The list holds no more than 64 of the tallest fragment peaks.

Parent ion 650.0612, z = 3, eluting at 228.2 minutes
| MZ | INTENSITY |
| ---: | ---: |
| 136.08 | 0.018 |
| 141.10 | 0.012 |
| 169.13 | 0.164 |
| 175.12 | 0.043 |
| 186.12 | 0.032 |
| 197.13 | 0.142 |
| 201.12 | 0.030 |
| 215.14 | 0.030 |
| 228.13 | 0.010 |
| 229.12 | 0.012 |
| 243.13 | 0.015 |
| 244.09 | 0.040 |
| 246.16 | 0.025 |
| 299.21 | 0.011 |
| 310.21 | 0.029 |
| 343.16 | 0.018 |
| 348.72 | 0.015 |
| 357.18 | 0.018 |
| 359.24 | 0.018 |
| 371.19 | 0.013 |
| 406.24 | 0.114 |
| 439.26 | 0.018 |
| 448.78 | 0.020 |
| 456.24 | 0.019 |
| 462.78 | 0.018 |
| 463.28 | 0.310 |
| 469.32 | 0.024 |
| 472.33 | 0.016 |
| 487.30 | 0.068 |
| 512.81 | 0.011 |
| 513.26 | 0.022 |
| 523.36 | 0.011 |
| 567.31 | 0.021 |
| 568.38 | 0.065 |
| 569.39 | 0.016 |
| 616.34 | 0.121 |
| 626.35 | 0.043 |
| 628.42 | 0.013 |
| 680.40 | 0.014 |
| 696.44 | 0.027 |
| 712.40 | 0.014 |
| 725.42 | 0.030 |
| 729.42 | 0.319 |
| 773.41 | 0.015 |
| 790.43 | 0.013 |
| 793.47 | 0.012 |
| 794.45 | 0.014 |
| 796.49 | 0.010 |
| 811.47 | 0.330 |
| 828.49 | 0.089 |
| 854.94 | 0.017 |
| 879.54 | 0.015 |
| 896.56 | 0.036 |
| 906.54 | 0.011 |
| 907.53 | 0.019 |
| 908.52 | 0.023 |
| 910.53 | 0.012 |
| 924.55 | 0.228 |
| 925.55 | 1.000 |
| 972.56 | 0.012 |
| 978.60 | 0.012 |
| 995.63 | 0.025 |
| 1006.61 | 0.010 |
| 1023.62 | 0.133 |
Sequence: KINLVQDLVPILEQVAR
Estimated confidence: 0.99
Alternatives: none found
Modified residues: none | Intensity explained: 75% | Cleavages seen: 10 of 16 | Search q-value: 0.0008
Ions assigned: {"925.55": "y8", "811.47": "b7", "463.28": "y8++", "924.55": "b8", "169.13": "internal VP-CO", "197.13": "internal VP", "1023.62": "b9", "406.24": "b7++", "828.49": "y7", "568.38": "b5", "175.12": "y1", "244.09": "internal QD", "896.56": "a8", "215.14": "internal LE-CO", "310.21": "internal LVP", "696.44": "b6", "246.16": "y2", "995.63": "a9", "469.32": "b4", "908.52": "y8-NH3", "462.78": "b8++", "357.18": "internal QDL", "343.16": "internal VQD", "243.13": "internal LE", "348.72": "b6++", "680.40": "internal PILEQV", "794.45": "b7-NH3", "371.19": "internal LEQ", "910.53": "y16++", "512.81": "y9++", "906.54": "b8-H2O", "228.13": "internal IN"}

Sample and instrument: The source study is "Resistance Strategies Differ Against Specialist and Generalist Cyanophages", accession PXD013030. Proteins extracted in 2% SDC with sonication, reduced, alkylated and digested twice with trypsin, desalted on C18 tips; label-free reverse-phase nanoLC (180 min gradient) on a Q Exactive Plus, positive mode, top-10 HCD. Peptides were generated by digestion with trypsin. Acquired with HCD fragmentation.